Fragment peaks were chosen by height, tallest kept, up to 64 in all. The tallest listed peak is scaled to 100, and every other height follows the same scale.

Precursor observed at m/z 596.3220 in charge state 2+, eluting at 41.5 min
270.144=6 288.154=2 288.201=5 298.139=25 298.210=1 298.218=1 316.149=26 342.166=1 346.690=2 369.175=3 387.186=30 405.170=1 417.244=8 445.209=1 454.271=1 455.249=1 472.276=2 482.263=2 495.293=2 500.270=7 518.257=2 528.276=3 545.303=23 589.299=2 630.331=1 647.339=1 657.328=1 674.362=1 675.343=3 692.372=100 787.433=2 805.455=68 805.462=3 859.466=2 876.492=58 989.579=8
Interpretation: DSLAIFQEIR
Confidence: firm, 99%
Modifications: none
Chemical formula: C53H86N14O17
Monoisotopic mass: 1190.6295 Da
Precursor error: -0.1 ppm
Matched intensity: 95%
Bonds covered: 7 of 9
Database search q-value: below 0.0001
Protein: 2-dehydro-3-deoxyphosphooctonate aldolase (kdsA, B8H5A9)
Protein positions: 88-97
Species: Caulobacter vibrioides
Measured neutral mass: 1190.629 Da
Stretches of unproven order: D1-S2, I9-R10
Marked peaks: y2 = 288.201 | y3 = 417.244 | y4 = 545.303 | y5 = 692.372 | y5²⁺ = 346.690 | y6 = 805.455 | y7 = 876.492 | y8 = 989.579 | y8²⁺ = 495.293 | b3 = 316.149 | b4 = 387.186 | b5 = 500.270 | b6 = 647.339 | y4-NH3 = 528.276 | y5-H2O = 674.362 | y5-NH3 = 675.343 | y7-NH3 = 859.466 | b3-H2O = 298.139 | b4-H2O = 369.175 | b5-H2O = 482.263 | a3 = 288.154 | a5 = 472.276 | int(LAI) = 298.210 | int(IFQE) = 518.257

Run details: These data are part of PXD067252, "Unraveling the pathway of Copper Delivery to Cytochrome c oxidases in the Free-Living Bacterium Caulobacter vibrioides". The sample is from Caulobacter vibrioides NA1000. Sample details: strain: NA1000; material: whole cells. The peptides result from digestion with trypsin. Spectrometer: timsTOF Pro.